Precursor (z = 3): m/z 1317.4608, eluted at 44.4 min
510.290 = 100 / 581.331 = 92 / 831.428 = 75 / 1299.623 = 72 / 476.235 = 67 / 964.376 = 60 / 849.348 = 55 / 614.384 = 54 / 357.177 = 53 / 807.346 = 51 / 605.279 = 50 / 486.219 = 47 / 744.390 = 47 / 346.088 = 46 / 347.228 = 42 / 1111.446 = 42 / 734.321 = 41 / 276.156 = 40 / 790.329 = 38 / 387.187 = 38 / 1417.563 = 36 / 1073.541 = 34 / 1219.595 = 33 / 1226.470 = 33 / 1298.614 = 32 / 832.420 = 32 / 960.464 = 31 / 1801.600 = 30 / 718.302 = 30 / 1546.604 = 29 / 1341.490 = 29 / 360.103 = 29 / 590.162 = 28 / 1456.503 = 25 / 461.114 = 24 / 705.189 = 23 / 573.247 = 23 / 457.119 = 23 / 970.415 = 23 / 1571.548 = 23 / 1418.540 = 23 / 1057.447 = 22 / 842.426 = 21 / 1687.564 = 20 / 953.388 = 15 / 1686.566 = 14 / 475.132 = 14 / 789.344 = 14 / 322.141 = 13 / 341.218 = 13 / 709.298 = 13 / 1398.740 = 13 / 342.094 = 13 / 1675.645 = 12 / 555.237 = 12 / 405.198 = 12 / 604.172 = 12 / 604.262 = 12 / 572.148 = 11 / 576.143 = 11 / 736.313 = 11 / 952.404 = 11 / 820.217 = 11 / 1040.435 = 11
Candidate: VKLAADEDDDDDDEEDDDEDDDDDDFDDEEAEEK
Certainty: confident, 99%
Close rivals: -
Calculated mass: 3949.3584 Da
Cleavages seen: 17 of 33
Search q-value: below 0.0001
From protein: Nucleophosmin (NPM1, P06748)
Residues: 156-189
Protein's organism: Homo sapiens
Order not shown by the fragments: V1-D8, D16-E19, E33-K34
Fragment assignments: b6-NH3 = 581.331; y4 = 476.235; y8 = 964.376; y7 = 849.348; y5 = 605.279; internal DDD = 346.088; y9 = 1111.446; y6 = 734.321; y2 = 276.156; y3-H2O = 387.187; b13 = 1417.563; y10 = 1226.470; y15 = 1801.600; b14 = 1546.604; y11 = 1341.490; internal DED = 360.103; internal DDDD = 461.114; y13 = 1571.548; b8 = 842.426; y14 isotope = 1687.564; y14 = 1686.566; internal DEDD = 475.132; internal DED-H2O = 342.094; b15 = 1675.645; y3 = 405.198

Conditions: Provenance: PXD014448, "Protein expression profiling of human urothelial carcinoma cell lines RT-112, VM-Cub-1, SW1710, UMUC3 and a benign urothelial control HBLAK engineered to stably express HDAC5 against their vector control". The origin of the sample is Homo sapiens. Proteins were digested with trypsin. Spectra were acquired by HCD fragmentation; the instrument was Q Exactive.